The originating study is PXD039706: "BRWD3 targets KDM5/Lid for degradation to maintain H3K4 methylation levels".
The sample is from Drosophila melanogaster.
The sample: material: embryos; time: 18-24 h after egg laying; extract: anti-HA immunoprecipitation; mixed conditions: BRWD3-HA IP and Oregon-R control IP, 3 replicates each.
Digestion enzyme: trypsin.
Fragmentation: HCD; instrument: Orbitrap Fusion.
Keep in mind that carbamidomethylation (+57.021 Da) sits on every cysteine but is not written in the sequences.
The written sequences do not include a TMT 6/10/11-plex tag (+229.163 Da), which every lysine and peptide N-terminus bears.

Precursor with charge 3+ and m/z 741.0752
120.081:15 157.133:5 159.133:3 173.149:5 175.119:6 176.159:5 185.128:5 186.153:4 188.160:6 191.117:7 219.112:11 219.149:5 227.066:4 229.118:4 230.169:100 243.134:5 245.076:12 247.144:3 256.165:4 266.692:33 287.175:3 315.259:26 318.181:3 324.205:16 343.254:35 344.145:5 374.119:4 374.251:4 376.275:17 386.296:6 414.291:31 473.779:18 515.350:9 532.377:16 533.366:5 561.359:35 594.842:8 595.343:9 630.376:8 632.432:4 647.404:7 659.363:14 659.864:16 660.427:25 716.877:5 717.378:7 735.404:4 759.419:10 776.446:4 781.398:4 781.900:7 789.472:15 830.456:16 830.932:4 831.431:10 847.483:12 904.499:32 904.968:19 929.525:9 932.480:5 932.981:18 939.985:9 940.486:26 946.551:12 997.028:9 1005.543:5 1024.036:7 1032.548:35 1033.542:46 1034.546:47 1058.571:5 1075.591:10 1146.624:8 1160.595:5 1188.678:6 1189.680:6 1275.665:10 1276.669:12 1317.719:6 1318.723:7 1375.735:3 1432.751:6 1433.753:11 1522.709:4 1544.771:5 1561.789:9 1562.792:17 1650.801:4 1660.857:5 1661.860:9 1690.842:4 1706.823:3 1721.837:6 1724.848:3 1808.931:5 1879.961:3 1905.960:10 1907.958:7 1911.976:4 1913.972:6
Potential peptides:
#1 IAELTP(ox)GYVGADLMALVSR | 35%
#2 anything else | 65%
Ions assigned: 175.119 [y_1]; 789.472 [y_7]; 904.499 [y_8]; 1032.548 [y_10]; 939.985 [y_18 2+]; 343.254 [b_1]; 414.291 [b_2]; 1317.719 [b_11]; 1432.751 [b_12]; 1276.669 [y_12-H2O]; 1660.857 [y_16-H2O]; 1661.860 [y_16-NH3]; 830.932 [y_16-H2O 2+]; 831.431 [y_16-NH3 2+]; 315.259 [a_1]; 386.296 [a_2]; 735.404 [p-NH3 3+]; 230.169 [intact tag]; 1318.723 [b_11 iso1]; 1433.753 [b_12 iso1]